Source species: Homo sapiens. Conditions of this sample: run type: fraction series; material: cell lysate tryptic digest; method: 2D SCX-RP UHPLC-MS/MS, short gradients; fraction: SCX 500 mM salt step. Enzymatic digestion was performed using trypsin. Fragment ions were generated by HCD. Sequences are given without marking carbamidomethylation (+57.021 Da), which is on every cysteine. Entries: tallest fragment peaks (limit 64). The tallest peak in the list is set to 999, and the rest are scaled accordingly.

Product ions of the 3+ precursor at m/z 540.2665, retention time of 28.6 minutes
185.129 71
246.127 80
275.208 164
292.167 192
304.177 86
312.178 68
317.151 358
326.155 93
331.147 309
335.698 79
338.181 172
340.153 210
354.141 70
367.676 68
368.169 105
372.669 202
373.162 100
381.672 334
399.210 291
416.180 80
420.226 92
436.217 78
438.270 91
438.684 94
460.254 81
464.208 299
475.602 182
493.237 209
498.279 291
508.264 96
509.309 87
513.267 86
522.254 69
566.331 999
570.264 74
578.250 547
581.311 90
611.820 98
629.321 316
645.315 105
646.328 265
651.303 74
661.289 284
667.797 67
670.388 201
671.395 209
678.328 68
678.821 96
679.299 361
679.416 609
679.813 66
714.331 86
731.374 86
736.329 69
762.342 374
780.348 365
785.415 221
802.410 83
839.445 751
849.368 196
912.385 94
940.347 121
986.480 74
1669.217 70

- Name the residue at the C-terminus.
  K, lysine.

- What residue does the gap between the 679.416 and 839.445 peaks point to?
  A gap of 160.029 fits cysteine (C) with carbamidomethylation, residue mass 160.031.

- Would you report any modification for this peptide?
  No, nothing to report.

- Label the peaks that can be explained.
  275.208 y2; 438.270 y3; 509.309 y4; 566.331 y5; 679.416 y6; 839.445 y7; 420.226 y7++; 304.177 b2; 464.208 b3; 578.250 b4; 679.299 b5; 340.153 b5++; 780.348 b6; 661.289 b5-H2O; 331.147 b5-H2O++; 762.342 b6-H2O; 381.672 b6-H2O++; 436.217 a3; 651.303 a5; 292.167 int YK

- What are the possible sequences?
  {"RFCNTTCLGAYKK": "confident"}

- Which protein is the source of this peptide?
  Zinc finger MYM-type protein 3 (ZMYM3, Q14202), residues 478 to 490.

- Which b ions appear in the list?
  b2, b3, b4, b5 and b6.